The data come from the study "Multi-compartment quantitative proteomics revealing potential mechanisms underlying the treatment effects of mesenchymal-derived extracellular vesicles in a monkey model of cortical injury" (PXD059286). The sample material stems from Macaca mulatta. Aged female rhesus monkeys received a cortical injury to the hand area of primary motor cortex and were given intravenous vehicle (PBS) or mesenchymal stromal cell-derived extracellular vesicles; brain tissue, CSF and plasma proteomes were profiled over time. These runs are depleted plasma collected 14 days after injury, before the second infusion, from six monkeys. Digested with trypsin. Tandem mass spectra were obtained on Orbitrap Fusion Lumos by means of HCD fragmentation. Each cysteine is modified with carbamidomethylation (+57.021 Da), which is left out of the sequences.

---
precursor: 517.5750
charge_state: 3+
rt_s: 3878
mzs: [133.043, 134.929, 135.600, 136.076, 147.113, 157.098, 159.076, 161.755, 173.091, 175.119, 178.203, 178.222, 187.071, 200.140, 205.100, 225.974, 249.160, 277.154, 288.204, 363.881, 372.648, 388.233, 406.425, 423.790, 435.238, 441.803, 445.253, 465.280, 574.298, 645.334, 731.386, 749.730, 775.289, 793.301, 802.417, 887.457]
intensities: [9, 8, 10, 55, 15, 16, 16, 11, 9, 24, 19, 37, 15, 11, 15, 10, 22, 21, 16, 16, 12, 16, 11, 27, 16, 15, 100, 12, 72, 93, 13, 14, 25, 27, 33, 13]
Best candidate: ADTGEGDFLAEGGGVR - 0.90
Mods: none; Calculated mass: 1549.7009 Da; Share of listed intensity explained: 47%; From protein: Fibrinogen alpha chain (FGA, P68110)
Ions assigned:
157.098 → internal GV
159.076 → a2
175.119 → y1
187.071 → b2
388.233 → y4
445.253 → y5
574.298 → y6
645.334 → y7
775.289 → b8-H2O
793.301 → b8